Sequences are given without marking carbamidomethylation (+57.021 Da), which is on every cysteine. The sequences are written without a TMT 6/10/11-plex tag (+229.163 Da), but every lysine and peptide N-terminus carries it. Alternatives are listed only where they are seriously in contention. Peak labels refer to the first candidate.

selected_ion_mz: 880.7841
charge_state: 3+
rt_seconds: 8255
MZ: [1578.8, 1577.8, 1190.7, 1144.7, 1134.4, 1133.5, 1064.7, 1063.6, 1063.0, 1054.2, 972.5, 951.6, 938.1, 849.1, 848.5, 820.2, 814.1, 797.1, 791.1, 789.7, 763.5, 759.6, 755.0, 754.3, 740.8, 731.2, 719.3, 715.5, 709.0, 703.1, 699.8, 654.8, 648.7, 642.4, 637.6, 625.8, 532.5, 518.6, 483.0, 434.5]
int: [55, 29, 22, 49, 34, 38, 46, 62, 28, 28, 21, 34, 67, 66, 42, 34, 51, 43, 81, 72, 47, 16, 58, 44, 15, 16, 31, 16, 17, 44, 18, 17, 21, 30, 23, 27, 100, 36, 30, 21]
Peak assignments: 642.4: y6+; 1133.5: y10+; 1577.8: y14+; 789.7: y14++; 434.5: b6++; 483.0: b7++ +P; 1063.6: b8+ +V; 532.5: b8++; 637.6: b10++ +PL; 719.3: b11++ +Y; 754.3: b12++ +A; 740.8: y13++ or y14-H3PO4++; 848.5: p-H3PO4+++; 1064.7: b8+ 13C; 1134.4: y10+ 13C
Peptide candidates:
* VLHSSNPVPLYAPNLS[+79.9663]PPADSR, probability 85%
PTMs: phosphorylation on S16 | Elemental formula: C112[13C]4H184N30[15N]O37P | Theoretical neutral mass: 2639.3312 Da | Error: -0.3 ppm | Bond coverage: 7 of 21 | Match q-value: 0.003 | From protein: Zinc finger protein 592 (ZNF592, Q92610) | Position in protein: 558-579 | Taxon: Homo sapiens

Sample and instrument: The material is from Homo sapiens. Conditions of this sample: run type: fraction series; strain: Jurkat; material: cells; health: T-cell acute lymphoblastic leukemia cell line; time: 4 hours; tmt channels: vehicle (DMSO) x3, ALV1 1 µM, ALV2 1 µM; fraction: 15. Protease used: trypsin. Measured on Orbitrap Fusion Lumos (CID). Low-resolution MS/MS; allow 0.5 m/z on fragment masses.